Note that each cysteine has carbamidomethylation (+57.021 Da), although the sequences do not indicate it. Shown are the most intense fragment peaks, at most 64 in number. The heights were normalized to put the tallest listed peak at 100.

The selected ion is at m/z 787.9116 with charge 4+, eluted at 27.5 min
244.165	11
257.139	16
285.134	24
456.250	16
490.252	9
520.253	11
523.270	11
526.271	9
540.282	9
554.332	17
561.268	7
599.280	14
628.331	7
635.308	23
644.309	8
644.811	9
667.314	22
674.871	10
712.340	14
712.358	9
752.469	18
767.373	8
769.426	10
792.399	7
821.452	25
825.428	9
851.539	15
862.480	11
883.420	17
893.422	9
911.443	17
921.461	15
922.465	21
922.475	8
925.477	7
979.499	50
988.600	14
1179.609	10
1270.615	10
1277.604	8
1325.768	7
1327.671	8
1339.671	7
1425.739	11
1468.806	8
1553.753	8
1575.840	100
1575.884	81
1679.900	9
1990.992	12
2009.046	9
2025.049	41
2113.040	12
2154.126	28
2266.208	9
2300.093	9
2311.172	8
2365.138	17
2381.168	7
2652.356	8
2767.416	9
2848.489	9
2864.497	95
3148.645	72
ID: HFPTWVDLKGEDSVPDTVHHVVVPVNPK [0.90]
Mods: none
Formula: C145H218N38O41
Theoretical neutral mass: 3147.6142 Da
Error: +1.0 ppm
Intensity explained: 35%
Cleavages seen: 12 of 27
Protein: ATP-dependent RNA helicase DDX1 (Ddx1, Q91VR5)
Location: 424-451
Peptide ends: one end was not made by the enzyme
Peak identities: {"y2": 244.165, "a2": 257.139, "b2": 285.134, "y5": 554.332, "internal PTWVD": 599.280, "y7": 752.469, "y14^2": 769.426, "y8": 851.539, "y16^2": 862.480, "b7": 883.420, "y9": 988.600, "y12": 1325.768, "y19": 2025.049, "y21": 2266.208, "y25": 2767.416, "y26": 2864.497, "parent": 3148.645}

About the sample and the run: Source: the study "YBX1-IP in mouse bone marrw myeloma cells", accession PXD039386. Species sampled: Mus musculus. Protease for the digest: trypsin. Acquired on Q Exactive HF with CID.